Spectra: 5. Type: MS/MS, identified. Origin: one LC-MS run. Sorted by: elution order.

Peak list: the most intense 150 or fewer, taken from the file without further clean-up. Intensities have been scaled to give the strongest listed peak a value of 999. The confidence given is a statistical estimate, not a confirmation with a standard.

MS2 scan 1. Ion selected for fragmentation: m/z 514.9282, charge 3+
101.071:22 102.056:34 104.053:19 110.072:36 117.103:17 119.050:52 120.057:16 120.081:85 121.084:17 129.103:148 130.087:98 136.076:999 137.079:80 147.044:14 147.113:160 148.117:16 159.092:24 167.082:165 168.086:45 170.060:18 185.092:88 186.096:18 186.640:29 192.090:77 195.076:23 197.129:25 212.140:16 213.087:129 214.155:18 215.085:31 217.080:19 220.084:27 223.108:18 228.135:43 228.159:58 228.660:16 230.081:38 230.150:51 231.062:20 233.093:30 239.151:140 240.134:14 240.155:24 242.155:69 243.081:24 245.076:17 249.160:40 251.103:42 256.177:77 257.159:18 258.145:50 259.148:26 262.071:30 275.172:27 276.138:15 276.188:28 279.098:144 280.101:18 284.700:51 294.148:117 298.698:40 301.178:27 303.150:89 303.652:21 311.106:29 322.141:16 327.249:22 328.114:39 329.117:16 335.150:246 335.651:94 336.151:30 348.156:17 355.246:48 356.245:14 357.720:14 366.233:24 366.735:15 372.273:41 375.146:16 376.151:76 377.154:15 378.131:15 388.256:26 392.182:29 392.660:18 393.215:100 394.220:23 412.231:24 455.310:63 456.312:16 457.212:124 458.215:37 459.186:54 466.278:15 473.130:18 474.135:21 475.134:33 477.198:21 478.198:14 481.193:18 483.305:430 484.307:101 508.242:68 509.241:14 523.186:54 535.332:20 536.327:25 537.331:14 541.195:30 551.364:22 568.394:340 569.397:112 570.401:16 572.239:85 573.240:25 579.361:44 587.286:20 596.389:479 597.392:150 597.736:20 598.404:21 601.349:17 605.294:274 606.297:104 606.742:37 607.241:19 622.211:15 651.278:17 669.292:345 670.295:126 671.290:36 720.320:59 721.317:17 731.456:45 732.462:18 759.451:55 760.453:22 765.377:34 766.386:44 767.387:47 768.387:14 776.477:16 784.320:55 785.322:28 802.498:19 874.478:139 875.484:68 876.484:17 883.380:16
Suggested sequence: VRVQLYDPDYM[+15.9949]K
Reliability: firm, 99%
Fragment assignments: 147.113 = y1, 294.148 = y2, 457.212 = y3, 572.239 = y4, 669.292 = y5, 335.150 = y5^2+, 784.320 = y6, 392.660 = y6^2+, 256.177 = b2, 355.246 = b3, 483.305 = b4, 242.155 = b4^2+, 596.389 = b5, 298.698 = b5^2+, 759.451 = b6, 874.478 = b7, 129.103 = y1-H2O, 130.087 = y1-NH3, 230.150 = y2-CH4SO, 276.138 = y2-H2O, 393.215 = y3-CH4SO, 508.242 = y4-CH4SO, 605.294 = y5-CH4SO, 651.278 = y5-H2O, 303.150 = y5-CH4SO^2+, 720.320 = y6-CH4SO, 883.380 = y7-CH4SO, 239.151 = b2-NH3, 120.081 = b2-NH3^2+, 466.278 = b4-NH3, 579.361 = b5-NH3, 327.249 = a3, 455.310 = a4, 568.394 = a5, 731.456 = a6, 185.092 = internal DP-CO, 213.087 = internal DP, 228.135 = internal VQ, 251.103 = internal YD-CO, 279.098 = internal YD, 311.106 = internal YM[+15.9949], 328.114 = internal DPD, 376.151 = internal YDP, 392.182 = internal LYD, 523.186 = internal PDYM[+15.9949], 101.071 = imm Q, 104.053 = imm M, 136.076 = imm Y, 137.079 = imm Y 13C, 148.117 = y1 13C, 186.096 = internal DP-CO 13C, 240.155 = b2-NH3 13C, 280.101 = internal YD 13C, 303.652 = y5-CH4SO^2+ 13C, 329.117 = internal DPD 13C, 335.651 = y5^2+ 13C, 336.151 = y5^2+ 13C2, 377.154 = internal YDP 13C, 394.220 = y3-CH4SO 13C, 456.312 = a4 13C, 458.215 = y3 13C, 484.307 = b4 13C, 509.241 = y4-CH4SO 13C, 569.397 = a5 13C, 570.401 = a5 13C2, 573.240 = y4 13C, 597.392 = b5 13C, 606.297 = y5-CH4SO 13C, 670.295 = y5 13C, 721.317 = y6-CH4SO 13C, 732.462 = a6 13C, 760.453 = b6 13C, 785.322 = y6 13C, 875.484 = b7 13C, 876.484 = b7 13C2

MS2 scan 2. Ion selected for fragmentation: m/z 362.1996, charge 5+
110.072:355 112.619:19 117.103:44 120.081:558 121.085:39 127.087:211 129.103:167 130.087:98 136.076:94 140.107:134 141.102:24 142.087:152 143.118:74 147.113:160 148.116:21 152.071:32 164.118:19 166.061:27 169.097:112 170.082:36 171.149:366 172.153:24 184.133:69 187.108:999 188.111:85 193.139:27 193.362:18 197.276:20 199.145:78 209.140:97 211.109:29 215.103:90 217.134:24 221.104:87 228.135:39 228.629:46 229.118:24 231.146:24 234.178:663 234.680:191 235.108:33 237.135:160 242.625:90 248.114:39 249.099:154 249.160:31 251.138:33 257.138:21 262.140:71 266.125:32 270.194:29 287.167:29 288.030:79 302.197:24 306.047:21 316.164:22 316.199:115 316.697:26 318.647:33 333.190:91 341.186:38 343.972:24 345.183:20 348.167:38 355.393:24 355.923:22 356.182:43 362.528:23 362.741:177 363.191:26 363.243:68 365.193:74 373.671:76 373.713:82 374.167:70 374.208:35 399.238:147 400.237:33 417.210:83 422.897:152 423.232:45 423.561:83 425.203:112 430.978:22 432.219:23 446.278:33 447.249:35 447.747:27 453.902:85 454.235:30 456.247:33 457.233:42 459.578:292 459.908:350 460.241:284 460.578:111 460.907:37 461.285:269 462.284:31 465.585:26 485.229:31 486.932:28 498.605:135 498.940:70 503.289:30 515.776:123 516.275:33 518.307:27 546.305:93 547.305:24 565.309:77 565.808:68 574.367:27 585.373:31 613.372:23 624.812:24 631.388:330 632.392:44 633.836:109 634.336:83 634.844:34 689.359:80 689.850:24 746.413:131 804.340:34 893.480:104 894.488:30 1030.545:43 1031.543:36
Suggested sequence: DVVVQHVHFDGLGRTK
Reliability: firm, 99%
Fragment assignments: 147.113 = y1, 461.285 = y4, 231.146 = y4^2+, 574.367 = y5, 631.388 = y6, 316.199 = y6^2+, 746.413 = y7, 373.713 = y7^2+, 893.480 = y8, 447.249 = y8^2+, 1030.545 = y9, 515.776 = y9^2+, 565.309 = y10^2+, 633.836 = y11^2+, 422.897 = y11^3+, 465.585 = y12^3+, 498.605 = y13^3+, 215.103 = b2, 129.103 = y1-H2O, 130.087 = y1-NH3, 613.372 = y6-H2O, 689.359 = y12-NH3^2+, 187.108 = a2, 171.149 = internal VV-CO, 199.145 = internal VV, 209.140 = internal HV-CO, 228.135 = internal VQ, 237.135 = internal HV, 266.125 = internal QH, 365.193 = internal VQH, 110.072 = imm H, 120.081 = imm F, 121.085 = imm F 13C, 148.116 = y1 13C, 172.153 = internal VV-CO 13C, 188.111 = a2 13C, 316.697 = y6^2+ 13C, 423.232 = y11^3+ 13C, 447.747 = y8^2+ 13C, 462.284 = y4 13C, 498.940 = y13^3+ 13C, 516.275 = y9^2+ 13C, 565.808 = y10^2+ 13C, 632.392 = y6 13C, 634.336 = y11^2+ 13C, 634.844 = y11^2+ 13C2, 894.488 = y8 13C, 1031.543 = y9 13C

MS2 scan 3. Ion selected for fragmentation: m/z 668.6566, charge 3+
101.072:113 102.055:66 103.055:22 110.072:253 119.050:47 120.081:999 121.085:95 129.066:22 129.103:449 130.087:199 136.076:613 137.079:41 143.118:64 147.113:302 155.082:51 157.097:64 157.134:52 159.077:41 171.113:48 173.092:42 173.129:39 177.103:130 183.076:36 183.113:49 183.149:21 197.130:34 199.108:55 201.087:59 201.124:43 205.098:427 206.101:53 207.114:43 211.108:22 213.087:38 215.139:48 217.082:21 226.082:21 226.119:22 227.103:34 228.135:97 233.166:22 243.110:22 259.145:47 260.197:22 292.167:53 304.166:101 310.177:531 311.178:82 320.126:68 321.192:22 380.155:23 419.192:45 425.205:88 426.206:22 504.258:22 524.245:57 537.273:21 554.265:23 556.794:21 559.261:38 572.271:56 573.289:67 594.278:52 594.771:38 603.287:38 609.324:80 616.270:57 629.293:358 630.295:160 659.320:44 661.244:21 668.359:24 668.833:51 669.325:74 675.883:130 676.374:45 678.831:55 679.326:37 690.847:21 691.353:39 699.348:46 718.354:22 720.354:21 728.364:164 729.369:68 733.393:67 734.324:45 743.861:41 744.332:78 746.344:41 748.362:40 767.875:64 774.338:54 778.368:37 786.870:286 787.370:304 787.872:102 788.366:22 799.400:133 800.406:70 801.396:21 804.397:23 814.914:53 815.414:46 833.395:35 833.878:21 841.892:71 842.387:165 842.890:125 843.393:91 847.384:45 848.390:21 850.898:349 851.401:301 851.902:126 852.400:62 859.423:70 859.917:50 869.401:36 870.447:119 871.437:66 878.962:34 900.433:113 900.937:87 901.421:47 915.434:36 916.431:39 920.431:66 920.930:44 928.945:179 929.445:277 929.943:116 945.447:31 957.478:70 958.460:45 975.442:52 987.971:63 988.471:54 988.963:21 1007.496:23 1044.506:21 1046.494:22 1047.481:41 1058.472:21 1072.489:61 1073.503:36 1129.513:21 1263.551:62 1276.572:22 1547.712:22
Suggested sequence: FGVQSERQDSAAVGFDYK
Reliability: firm, 99%
Fragment assignments: 147.113 = y1, 310.177 = y2, 425.205 = y3, 572.271 = y4, 629.293 = y5, 728.364 = y6, 799.400 = y7, 957.478 = y9, 1072.489 = y10, 678.831 = y12^2+, 786.870 = y14^2+, 850.898 = y15^2+, 900.433 = y16^2+, 928.945 = y17^2+, 205.098 = b2, 304.166 = b3, 804.397 = b7, 1047.481 = b9, 524.245 = b9^2+, 603.287 = b11^2+, 129.103 = y1-H2O, 130.087 = y1-NH3, 292.167 = y2-H2O, 554.265 = y4-H2O, 841.892 = y15-H2O^2+, 842.387 = y15-NH3^2+, 787.370 = b7-NH3, 915.434 = b8-NH3, 594.278 = b11-H2O^2+, 594.771 = b11-NH3^2+, 177.103 = a2, 143.118 = internal AV-CO, 157.097 = internal GV, 159.077 = internal SA, 171.113 = internal AV, 217.082 = internal SE, 228.135 = internal VQ, 320.126 = internal GFD, 419.192 = internal VGFD, 101.072 = imm Q, 102.055 = imm E, 120.081 = imm F, 136.076 = imm Y, 121.085 = imm F 13C, 137.079 = imm Y 13C, 206.101 = b2 13C, 311.178 = y2 13C, 426.206 = y3 13C, 630.295 = y5 13C, 729.369 = y6 13C, 800.406 = y7 13C, 842.890 = y15-NH3^2+ 13C, 843.393 = y15-NH3^2+ 13C2, 851.401 = y15^2+ 13C, 851.902 = y15^2+ 13C2, 852.400 = y15^2+ 13C3, 900.937 = y16^2+ 13C, 916.431 = b8-NH3 13C, 929.445 = y17^2+ 13C, 929.943 = y17^2+ 13C2

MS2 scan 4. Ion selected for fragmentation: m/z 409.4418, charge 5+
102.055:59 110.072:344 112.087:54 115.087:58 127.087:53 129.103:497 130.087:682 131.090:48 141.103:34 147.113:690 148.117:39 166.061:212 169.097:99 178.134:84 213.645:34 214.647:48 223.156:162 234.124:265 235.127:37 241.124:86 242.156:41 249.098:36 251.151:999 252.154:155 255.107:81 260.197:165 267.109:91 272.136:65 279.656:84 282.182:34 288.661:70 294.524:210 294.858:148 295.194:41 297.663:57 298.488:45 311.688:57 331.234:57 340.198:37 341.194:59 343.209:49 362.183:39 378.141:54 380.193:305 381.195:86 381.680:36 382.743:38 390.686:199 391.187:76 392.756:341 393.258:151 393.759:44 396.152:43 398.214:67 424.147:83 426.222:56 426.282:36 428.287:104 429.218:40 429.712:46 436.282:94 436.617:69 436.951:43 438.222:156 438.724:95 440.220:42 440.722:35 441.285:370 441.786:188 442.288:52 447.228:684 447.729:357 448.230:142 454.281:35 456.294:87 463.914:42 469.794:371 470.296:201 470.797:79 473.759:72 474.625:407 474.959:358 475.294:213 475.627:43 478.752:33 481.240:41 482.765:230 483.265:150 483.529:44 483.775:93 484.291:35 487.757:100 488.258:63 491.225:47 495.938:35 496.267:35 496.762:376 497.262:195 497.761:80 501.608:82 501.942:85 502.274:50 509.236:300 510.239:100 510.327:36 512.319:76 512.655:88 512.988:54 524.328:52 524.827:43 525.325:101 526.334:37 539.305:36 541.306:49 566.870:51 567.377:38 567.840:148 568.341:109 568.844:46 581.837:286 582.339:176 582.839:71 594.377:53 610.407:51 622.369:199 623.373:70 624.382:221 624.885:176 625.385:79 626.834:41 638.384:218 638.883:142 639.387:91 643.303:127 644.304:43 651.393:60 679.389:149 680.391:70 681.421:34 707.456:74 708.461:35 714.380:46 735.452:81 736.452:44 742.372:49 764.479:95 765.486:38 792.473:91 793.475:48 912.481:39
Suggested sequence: LHEEIDRVIGPSRIPAIK
Reliability: firm, 99%
Fragment assignments: 147.113 = y1, 260.197 = y2, 331.234 = y3, 428.287 = y4, 214.647 = y4^2+, 392.756 = y7^2+, 441.285 = y8^2+, 294.524 = y8^3+, 469.794 = y9^2+, 436.282 = y12^3+, 474.625 = y13^3+, 512.319 = y14^3+, 251.151 = b2, 380.193 = b3, 509.236 = b4, 447.228 = b7^2+, 298.488 = b7^3+, 496.762 = b8^2+, 501.608 = b13^3+, 539.305 = b14^3+, 129.103 = y1-H2O, 130.087 = y1-NH3, 566.870 = y11-H2O^2+, 362.183 = b3-H2O, 491.225 = b4-H2O, 438.222 = b7-H2O^2+, 487.757 = b8-H2O^2+, 223.156 = a2, 481.240 = a4, 141.103 = internal PA-CO, 169.097 = internal PA, 249.098 = internal HE-H2O, 267.109 = internal HE, 272.136 = internal DR, 282.182 = internal IPA, 341.194 = internal PSR, 378.141 = internal HEE-H2O, 396.152 = internal HEE, 398.214 = internal GPSR, 426.282 = internal RVIG, 454.281 = internal PSRI, 484.291 = internal IDRV, 622.369 = internal PSRIPA, 102.055 = imm E, 110.072 = imm H, 112.087 = imm R-NH3, 131.090 = y1-NH3 13C, 148.117 = y1 13C, 252.154 = b2 13C, 294.858 = y8^3+ 13C, 295.194 = y8^3+ 13C2, 381.195 = b3 13C, 393.258 = y7^2+ 13C, 393.759 = y7^2+ 13C2, 436.617 = y12^3+ 13C, 436.951 = y12^3+ 13C2, 438.724 = b7-H2O^2+ 13C, 441.786 = y8^2+ 13C, 442.288 = y8^2+ 13C2, 447.729 = b7^2+ 13C, 448.230 = b7^2+ 13C2, 470.296 = y9^2+ 13C, 470.797 = y9^2+ 13C2, 474.959 = y13^3+ 13C, 475.294 = y13^3+ 13C2, 475.627 = y13^3+ 13C3, 488.258 = b8-H2O^2+ 13C, 497.262 = b8^2+ 13C, 497.761 = b8^2+ 13C2, 501.942 = b13^3+ 13C, 502.274 = b13^3+ 13C2, 510.239 = b4 13C, 512.655 = y14^3+ 13C, 512.988 = y14^3+ 13C2, 623.373 = internal PSRIPA 13C

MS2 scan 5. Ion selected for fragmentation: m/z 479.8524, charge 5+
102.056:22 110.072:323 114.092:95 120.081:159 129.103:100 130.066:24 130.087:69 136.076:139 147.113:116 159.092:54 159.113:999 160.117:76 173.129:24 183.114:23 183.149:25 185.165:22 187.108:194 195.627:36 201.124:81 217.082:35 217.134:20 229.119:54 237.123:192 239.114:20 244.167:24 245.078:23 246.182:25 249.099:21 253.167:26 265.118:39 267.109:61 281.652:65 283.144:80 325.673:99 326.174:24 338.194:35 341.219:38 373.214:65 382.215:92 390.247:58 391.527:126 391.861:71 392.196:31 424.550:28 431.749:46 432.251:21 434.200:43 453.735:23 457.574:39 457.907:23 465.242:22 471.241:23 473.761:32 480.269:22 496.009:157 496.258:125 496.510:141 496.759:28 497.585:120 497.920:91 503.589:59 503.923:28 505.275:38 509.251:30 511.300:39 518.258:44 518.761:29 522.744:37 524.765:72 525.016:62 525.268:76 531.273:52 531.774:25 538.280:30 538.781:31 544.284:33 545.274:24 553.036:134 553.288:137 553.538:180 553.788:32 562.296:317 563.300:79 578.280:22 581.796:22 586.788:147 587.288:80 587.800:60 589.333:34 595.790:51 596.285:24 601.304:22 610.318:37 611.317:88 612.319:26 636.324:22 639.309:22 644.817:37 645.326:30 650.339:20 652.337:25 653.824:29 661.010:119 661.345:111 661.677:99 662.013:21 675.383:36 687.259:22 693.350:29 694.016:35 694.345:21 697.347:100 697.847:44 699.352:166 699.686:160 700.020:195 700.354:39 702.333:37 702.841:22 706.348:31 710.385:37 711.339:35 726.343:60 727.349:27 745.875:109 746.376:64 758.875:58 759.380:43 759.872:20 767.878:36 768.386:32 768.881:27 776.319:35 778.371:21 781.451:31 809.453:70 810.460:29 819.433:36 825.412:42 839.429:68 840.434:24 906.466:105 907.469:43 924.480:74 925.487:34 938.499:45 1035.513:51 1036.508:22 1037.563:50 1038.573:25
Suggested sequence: SVIDLRPEDVVHESGSLGDRSK
Reliability: firm, 99%
Fragment assignments: 147.113 = y1, 390.247 = y3, 195.627 = y3^2+, 505.275 = y4, 562.296 = y5, 281.652 = y5^2+, 675.383 = y6, 338.194 = y6^2+, 819.433 = y8, 906.466 = y9, 453.735 = y9^2+, 1035.513 = y10, 518.258 = y10^2+, 586.788 = y11^2+, 391.527 = y11^3+, 636.324 = y12^2+, 424.550 = y12^3+, 457.574 = y13^3+, 661.010 = y18^3+, 699.352 = y19^3+, 187.108 = b2, 781.451 = b7, 545.274 = b15^3+, 129.103 = y1-H2O, 130.087 = y1-NH3, 544.284 = y5-H2O, 509.251 = y10-H2O^2+, 578.280 = y11-NH3^2+, 159.113 = a2, 173.129 = internal SL-CO, 183.114 = internal SL-H2O, 201.124 = internal SL, 217.082 = internal ES, 229.119 = internal ID, 239.114 = internal HE-CO, 245.078 = internal ED, 249.099 = internal HE-H2O, 267.109 = internal HE, 102.056 = imm E, 110.072 = imm H, 160.117 = a2 13C, 391.861 = y11^3+ 13C, 392.196 = y11^3+ 13C2, 457.907 = y13^3+ 13C, 518.761 = y10^2+ 13C, 563.300 = y5 13C, 587.288 = y11^2+ 13C, 661.345 = y18^3+ 13C, 661.677 = y18^3+ 13C2, 662.013 = y18^3+ 13C3, 699.686 = y19^3+ 13C, 700.020 = y19^3+ 13C2, 700.354 = y19^3+ 13C3, 907.469 = y9 13C, 1036.508 = y10 13C

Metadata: Material from Homo sapiens was analysed. The sample: method: Q Exactive, LC-MS/MS. Digestion of the proteins employed trypsin. Frag. method: HCD.